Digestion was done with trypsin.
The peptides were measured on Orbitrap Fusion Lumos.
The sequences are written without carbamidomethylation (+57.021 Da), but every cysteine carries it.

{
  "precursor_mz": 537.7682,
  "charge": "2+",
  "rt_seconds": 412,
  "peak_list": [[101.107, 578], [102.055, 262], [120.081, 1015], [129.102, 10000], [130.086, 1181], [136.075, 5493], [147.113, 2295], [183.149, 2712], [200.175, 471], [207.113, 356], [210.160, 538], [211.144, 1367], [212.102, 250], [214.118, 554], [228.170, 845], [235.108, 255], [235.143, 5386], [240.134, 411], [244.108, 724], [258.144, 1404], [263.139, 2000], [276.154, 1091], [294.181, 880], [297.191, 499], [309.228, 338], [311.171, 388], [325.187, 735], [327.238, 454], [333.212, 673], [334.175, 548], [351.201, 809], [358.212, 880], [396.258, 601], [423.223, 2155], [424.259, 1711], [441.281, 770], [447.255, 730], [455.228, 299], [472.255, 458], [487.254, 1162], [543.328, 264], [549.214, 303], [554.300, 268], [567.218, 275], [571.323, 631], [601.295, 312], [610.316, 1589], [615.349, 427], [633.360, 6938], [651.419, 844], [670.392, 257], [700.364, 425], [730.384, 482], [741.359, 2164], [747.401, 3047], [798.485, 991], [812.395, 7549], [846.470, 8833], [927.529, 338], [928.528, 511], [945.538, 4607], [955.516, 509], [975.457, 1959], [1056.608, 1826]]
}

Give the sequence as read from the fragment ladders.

Neutral precursor mass: 1073.522 Da, from m/z 537.7682 at charge 2+.

Reading from the C-terminal end, the y series starts at water plus a proton (19.018):
y1 147.113: +128.095 = K
y? 333.212: +186.099 = a gap that could be W, or S + V
y? 447.255: +114.043 = N
y? 610.316: +163.061 = Y
y? 741.359: +131.043 = M
y? 812.395: +71.036 = A
y? 975.457: +163.062 = Y
Delta (MH+ - last y): 99.07 = V

b ladder from the N-terminus, baseline proton = 1.007:
b2 263.139: +262.132 = a gap that could be V + Y
b3 334.175: +71.036 = A

The steps fix VYAMYN{186.099}K, where a mass stands for residues that they leave open.

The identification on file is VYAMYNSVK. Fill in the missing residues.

Gap 186.099 -> SV (186.100)
The peptide's calculated mass is 1073.522 Da.

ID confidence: firm
Marked peaks: {"147.113": "y(1)", "333.212": "y(3)", "447.255": "y(4)", "610.316": "y(5)", "741.359": "y(6)", "812.395": "y(7)", "975.457": "y(8)", "263.139": "b(2)", "334.175": "b(3)", "129.102": "y(1)-H2O", "130.086": "y(1)-NH3", "228.170": "y(2)-H2O", "235.143": "a(2)", "101.107": "imm(K)", "136.075": "imm(Y)"}